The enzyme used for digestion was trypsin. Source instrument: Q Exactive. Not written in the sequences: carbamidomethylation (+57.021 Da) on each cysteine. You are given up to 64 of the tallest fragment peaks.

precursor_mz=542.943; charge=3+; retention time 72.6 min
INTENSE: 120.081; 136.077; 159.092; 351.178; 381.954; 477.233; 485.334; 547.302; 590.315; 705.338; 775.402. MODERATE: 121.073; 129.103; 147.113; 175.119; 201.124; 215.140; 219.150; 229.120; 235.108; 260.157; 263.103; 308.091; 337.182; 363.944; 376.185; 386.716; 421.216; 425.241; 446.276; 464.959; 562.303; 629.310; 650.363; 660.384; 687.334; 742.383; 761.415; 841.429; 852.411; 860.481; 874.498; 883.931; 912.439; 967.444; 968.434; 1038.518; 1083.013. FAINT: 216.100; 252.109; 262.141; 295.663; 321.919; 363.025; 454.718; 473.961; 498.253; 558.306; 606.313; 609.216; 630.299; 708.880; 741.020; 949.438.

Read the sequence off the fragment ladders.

For the precursor at m/z 542.943 in charge state 3+, the neutral mass is 1625.807 Da.

y series, read from the C-terminus, beginning at water plus a proton (19.018):
y1 147.113: +128.095 = K
y2 262.141: +115.028 = D
y3 376.185: +114.044 = N
y4 477.233: +101.048 = T
y5 590.315: +113.082 = L/I
y6 705.338: +115.023 = D
y7 852.411: +147.073 = F
y8 967.444: +115.033 = D
MH+ minus the last y ion: 659.37 = residues left unassigned

The b series is read from the N-terminus and starts from a proton (1.007):
b ion 351.178: +350.171 = residues left unassigned
b ion 547.302: +196.124 = perhaps P + V (order unknown)
b ion 660.384: +113.082 = L/I
b ion 775.402: +115.018 = D

The steps fix <350.171><196.124>LDFDLTNDK, where a mass stands for residues that they leave open. L = Leu or Ile.

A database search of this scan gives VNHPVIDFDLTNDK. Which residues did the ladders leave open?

350.171 Da is VNH, whose residues add up to 350.170.
196.124 Da is PV, whose residues add up to 196.121.
The peptide's calculated mass is 1625.805 Da.

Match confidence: 99%
Explained peaks: {"147.113": "y1", "262.141": "y2", "376.185": "y3", "477.233": "y4", "590.315": "y5", "295.663": "y5^2+", "705.338": "y6", "852.411": "y7", "967.444": "y8", "351.178": "b3", "547.302": "b5", "660.384": "b6", "775.402": "b7", "129.103": "y1-18", "687.334": "y6-18", "949.438": "y8-18", "201.124": "int ID-28", "215.140": "int LT", "216.100": "int TN", "229.120": "int ID", "235.108": "int DF-28", "252.109": "int NH", "263.103": "int DF", "425.241": "int PVID", "120.081": "immonium F"}